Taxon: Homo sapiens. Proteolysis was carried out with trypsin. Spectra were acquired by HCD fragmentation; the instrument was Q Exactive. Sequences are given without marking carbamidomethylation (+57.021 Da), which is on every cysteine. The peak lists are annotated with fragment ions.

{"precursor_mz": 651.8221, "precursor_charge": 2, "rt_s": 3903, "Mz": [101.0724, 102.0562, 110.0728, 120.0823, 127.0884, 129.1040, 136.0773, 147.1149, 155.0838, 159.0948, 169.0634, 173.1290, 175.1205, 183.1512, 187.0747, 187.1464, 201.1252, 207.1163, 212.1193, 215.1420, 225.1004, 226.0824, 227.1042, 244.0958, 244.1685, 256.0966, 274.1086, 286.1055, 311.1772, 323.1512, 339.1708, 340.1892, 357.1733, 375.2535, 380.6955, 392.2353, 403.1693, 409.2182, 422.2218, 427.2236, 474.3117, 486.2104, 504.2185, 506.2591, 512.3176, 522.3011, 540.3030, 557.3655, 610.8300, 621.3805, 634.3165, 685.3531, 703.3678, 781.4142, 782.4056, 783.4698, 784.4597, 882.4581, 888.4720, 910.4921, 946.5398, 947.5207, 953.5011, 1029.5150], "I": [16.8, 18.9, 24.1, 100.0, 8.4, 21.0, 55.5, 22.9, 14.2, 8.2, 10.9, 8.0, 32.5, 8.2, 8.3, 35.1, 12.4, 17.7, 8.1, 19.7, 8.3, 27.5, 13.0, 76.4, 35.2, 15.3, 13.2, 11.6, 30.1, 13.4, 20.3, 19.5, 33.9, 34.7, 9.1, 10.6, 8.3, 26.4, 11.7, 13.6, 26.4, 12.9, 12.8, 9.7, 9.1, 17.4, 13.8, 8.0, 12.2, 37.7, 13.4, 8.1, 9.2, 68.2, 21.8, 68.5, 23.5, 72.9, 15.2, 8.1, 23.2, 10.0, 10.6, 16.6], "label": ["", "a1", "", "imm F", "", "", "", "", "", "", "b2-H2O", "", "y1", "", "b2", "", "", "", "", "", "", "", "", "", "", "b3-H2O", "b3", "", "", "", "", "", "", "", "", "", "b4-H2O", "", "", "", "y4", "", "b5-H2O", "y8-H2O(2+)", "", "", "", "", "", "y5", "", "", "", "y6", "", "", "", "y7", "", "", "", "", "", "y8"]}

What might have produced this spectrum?
EGSFTCFVSIR (99%)

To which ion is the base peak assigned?
The ion observed at m/z 120.0823 is imm F. It represents the immonium ion of phenylalanine.